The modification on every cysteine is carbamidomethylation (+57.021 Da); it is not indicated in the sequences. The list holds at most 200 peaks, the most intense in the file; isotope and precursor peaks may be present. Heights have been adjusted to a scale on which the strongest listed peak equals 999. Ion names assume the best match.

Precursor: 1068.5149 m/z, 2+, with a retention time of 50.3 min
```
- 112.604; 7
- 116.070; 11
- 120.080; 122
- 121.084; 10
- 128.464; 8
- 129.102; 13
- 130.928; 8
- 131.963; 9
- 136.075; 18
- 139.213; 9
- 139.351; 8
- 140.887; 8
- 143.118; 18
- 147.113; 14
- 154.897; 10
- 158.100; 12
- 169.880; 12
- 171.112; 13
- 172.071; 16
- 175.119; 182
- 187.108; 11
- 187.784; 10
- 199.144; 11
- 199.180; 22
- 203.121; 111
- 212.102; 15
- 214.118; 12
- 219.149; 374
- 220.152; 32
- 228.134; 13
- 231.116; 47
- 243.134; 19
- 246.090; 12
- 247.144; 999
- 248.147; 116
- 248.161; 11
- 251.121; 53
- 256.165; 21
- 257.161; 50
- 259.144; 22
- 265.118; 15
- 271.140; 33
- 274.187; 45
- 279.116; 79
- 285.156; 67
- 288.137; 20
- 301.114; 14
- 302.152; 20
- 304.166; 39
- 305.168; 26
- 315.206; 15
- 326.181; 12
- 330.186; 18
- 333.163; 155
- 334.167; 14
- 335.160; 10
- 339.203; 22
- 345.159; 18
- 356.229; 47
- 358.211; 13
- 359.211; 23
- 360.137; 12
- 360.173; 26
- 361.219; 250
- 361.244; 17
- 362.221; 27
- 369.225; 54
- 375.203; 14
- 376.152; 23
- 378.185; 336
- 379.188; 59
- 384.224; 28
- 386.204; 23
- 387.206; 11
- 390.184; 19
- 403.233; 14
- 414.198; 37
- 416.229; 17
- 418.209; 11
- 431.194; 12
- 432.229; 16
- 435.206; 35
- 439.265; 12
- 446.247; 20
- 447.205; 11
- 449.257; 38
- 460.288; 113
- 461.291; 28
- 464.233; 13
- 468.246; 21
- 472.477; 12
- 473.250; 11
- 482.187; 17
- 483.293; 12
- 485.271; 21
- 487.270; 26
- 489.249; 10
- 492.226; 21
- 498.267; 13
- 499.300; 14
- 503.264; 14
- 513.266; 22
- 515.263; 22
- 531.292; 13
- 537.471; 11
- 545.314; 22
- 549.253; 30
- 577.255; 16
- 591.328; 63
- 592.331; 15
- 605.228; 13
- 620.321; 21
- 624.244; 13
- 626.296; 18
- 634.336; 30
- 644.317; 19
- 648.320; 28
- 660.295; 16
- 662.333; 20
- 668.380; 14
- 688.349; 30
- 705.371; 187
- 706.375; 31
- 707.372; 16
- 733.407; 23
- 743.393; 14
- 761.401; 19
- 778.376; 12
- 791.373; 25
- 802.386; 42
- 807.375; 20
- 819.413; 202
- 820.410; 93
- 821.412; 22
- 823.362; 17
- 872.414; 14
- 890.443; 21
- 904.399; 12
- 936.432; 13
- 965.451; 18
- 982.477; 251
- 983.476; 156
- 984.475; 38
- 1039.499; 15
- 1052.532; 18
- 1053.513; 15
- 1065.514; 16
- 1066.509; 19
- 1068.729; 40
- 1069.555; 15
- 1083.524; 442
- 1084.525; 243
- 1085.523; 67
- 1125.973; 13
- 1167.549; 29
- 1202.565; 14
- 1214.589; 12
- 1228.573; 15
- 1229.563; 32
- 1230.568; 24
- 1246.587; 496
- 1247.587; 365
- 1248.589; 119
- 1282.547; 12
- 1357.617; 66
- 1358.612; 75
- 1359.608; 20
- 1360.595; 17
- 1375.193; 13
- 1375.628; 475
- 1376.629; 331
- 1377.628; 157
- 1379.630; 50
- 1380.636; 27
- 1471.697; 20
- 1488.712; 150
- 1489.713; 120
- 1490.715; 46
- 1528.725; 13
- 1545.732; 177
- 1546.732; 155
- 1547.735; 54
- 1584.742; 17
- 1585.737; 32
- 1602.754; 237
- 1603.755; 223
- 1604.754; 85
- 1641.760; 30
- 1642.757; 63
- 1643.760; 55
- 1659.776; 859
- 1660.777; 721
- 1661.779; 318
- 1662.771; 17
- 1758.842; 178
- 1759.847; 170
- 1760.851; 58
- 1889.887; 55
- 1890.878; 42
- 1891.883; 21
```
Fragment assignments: 120.080: imm. F; 121.084: imm. F isotope; 136.075: imm. Y; 143.118: internal GL-CO; 171.112: internal GL; 172.071: internal GGG; 175.119: y1; 187.108: internal VS; 203.121: internal MV-CO; 214.118: internal VGG; 219.149: a2; 220.152: a2 isotope; 228.134: internal GGL; 231.116: internal MV; 243.134: internal LE; 246.090: internal NM; 247.144: b2; 248.147: b2 isotope; 251.121: internal FM-CO; 257.161: y2-NH3; 265.118: internal YT; 271.140: internal VGGG; 274.187: y2; 279.116: internal FM; 285.156: internal GGGL; 288.137: internal MVG; 345.159: internal NMV; 360.173: b3-H2O; 361.219: y3; 362.221: y3 isotope; 378.185: b3; 379.188: b3 isotope; 435.206: internal FMVG; 460.288: y4; 461.291: y4 isotope; 591.328: y5; 592.331: y5 isotope; 620.321: a7; 648.320: b7; 688.349: y6-NH3; 705.371: y6; 706.375: y6 isotope; 707.372: y6 2nd isotope; 733.407: a8; 743.393: b8-H2O; 761.401: b8; 802.386: y7-NH3; 819.413: y7; 820.410: y7 isotope; 821.412: y7 2nd isotope; 890.443: b9; 965.451: y8-NH3; 982.477: y8; 983.476: y8 isotope; 984.475: y8 2nd isotope; 1053.513: b10; 1065.514: y9-H2O; 1066.509: y9-H2O isotope; 1083.524: y9; 1084.525: y9 isotope; 1085.523: y9 2nd isotope; 1228.573: y10-H2O; 1229.563: y10-NH3; 1230.568: y10-NH3 isotope; 1246.587: y10; 1247.587: y10 isotope; 1248.589: y10 2nd isotope; 1357.617: y11-H2O; 1358.612: y11-NH3; 1359.608: y11-NH3 isotope; 1375.628: y11; 1376.629: y11 isotope; 1377.628: y11 2nd isotope; 1471.697: y12-NH3; 1488.712: y12; 1489.713: y12 isotope; 1490.715: y12 2nd isotope; 1584.742: y14-H2O; 1585.737: y14-NH3; 1602.754: y14; 1603.755: y14 isotope; 1604.754: y14 2nd isotope; 1641.760: y15-H2O; 1642.757: y15-NH3; 1643.760: y15-NH3 isotope; 1659.776: y15; 1660.777: y15 isotope; 1661.779: y15 2nd isotope; 1662.771: y15 3rd isotope; 1758.842: y16; 1759.847: y16 isotope; 1760.851: y16 2nd isotope; 1889.887: y17; 1890.878: y17 isotope; 1891.883: y17 2nd isotope
Ranked matches: {"VFMVGGGLEYTYNNMVSVR": "99%"}
PTMs: none | Precursor mass error: -1.3 ppm | Intensity explained: 83% | Cleavages seen: 16 of 18

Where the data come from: Material from Prevotella intermedia ATCC 25611 = DSM 20706 was analysed. Recorded for this sample: strain: ATCC 25611. Digestion protease: trypsin. Spectrometer: Orbitrap Fusion Lumos.